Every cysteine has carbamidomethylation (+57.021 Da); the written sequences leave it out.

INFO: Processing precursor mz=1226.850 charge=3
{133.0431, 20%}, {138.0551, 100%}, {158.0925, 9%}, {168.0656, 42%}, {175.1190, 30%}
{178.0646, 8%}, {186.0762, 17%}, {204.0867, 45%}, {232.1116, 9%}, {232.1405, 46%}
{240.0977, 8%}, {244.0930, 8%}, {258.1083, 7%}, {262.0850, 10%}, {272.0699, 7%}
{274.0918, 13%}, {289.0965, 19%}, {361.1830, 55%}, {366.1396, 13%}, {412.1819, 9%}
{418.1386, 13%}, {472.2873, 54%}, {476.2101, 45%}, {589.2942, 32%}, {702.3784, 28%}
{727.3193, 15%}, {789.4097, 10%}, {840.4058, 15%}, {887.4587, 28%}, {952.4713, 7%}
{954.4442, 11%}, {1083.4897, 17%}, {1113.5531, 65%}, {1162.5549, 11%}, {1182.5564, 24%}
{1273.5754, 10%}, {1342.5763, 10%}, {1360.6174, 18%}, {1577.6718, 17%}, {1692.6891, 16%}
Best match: TCQSLHINEVCQEQCVDGCSCPEGQLLDEGR (very strong)
Modifications: only the fixed ones; Molecular formula: C144H232N46O57S5; Calculated monoisotopic mass: 3677.5273 Da; Matched intensity: 64%; Bond coverage: 19 of 30; Protein's organism: Equus caballus; Stretches of unproven order: T1-C2, Q3-H6, Q12-V16, G18-C19, P22-E23, G24-Q25
Annotated peaks: imm. C(cam) at 133.04, y1-NH3 at 158.09, y1 at 175.12, y2 at 232.14, QE-H2O internal at 240.10, NE internal at 244.09, QE internal at 258.11, b2 at 262.09, CQ internal at 289.10, y3 at 361.18, PEGQ internal at 412.18, CQE internal at 418.14, y4 at 476.21, y5 at 589.29, y6 at 702.38, b6 at 727.32, b7 at 840.41, y8 at 887.46, b8 at 954.44, b9 at 1083.49, y10 at 1113.55, b10 at 1182.56, y11 at 1273.58, b11 at 1342.58, y12 at 1360.62, y14 at 1577.67, y15 at 1692.69

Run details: Species sampled: Equus caballus. Enzymatic digestion was performed using trypsin. Acquisition was done on Q Exactive.